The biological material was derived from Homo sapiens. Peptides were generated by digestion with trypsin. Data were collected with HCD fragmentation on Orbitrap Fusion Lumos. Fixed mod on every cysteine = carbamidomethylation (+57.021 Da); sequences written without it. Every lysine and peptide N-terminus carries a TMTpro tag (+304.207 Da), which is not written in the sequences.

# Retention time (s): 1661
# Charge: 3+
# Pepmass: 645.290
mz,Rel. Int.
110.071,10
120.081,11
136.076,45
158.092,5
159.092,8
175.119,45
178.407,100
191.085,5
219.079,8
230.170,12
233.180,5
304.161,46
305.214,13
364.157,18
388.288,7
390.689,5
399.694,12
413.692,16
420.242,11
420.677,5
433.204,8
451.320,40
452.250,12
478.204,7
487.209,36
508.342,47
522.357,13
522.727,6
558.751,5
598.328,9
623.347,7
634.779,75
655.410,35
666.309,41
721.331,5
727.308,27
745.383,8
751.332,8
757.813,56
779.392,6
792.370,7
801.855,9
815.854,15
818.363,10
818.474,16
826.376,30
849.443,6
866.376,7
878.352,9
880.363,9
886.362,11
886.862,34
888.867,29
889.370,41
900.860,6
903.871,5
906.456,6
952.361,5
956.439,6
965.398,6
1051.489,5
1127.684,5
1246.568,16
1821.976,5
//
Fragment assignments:
m/z 158.09: y1-NH3
m/z 159.09: W immonium
m/z 175.12: y1
m/z 304.16: y2
m/z 305.21: whole tag
m/z 420.24: b1
m/z 433.20: y3
m/z 634.78: y9++
m/z 666.31: b3
m/z 757.81: y11++
m/z 779.39: b4
m/z 818.36: y6
m/z 952.36: y7-NH3
Proposed sequence: DMDLWEQQEEER + a sodium ion in place of a proton (+21.982 Da) (site open) [90%]
From protein: Eukaryotic translation initiation factor 3 subunit A (EIF3A, Q14152); Protein positions: 721-732; Observed mass: 1932.848 Da